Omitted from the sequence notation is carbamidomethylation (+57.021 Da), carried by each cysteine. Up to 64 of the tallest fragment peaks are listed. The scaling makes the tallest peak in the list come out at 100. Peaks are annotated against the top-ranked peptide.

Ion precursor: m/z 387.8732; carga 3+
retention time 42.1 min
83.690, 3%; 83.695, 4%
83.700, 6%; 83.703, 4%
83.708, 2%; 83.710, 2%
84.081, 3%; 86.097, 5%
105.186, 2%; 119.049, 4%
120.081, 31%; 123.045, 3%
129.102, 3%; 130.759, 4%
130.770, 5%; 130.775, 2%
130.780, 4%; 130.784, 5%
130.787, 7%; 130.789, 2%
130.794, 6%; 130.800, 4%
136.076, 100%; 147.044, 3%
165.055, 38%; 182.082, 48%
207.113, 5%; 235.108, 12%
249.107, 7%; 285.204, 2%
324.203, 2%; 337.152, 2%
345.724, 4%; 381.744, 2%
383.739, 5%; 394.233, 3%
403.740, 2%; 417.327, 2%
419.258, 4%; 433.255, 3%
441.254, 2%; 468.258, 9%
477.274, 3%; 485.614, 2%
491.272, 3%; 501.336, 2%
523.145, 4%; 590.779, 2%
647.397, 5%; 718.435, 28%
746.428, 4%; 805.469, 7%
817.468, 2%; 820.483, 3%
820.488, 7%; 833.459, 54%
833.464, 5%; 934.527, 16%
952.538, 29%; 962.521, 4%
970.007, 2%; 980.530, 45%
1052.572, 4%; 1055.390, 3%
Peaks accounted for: 182.082 is y_1 +Y, 285.204 is b_2 +RK, 647.397 is b_5 +KAY, 324.203 is b_5²⁺, 718.435 is b_6 +A, 833.464 is b_7 +D, 980.530 is b_8 +F, 962.521 is b_8-H2O, 805.469 is a_7, 952.538 is a_8, 207.113 is AY-CO internal, 235.108 is AY internal, 84.081 is imm. K-NH3, 120.081 is imm. F, 136.076 is imm. Y
Candidates, best first: {"RKKAYADFY": "99%"}
Elemental formula: C55H80N14O14
Precursor error: -0.1 ppm
Protein match: Cytochrome c oxidase subunit 6C (COX6C, P09669)
Observed mass: 1160.598 Da

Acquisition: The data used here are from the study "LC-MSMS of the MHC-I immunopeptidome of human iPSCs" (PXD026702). The sample material stems from Homo sapiens. The workflow contained no protease digestion step. Data were collected on Q Exactive HF.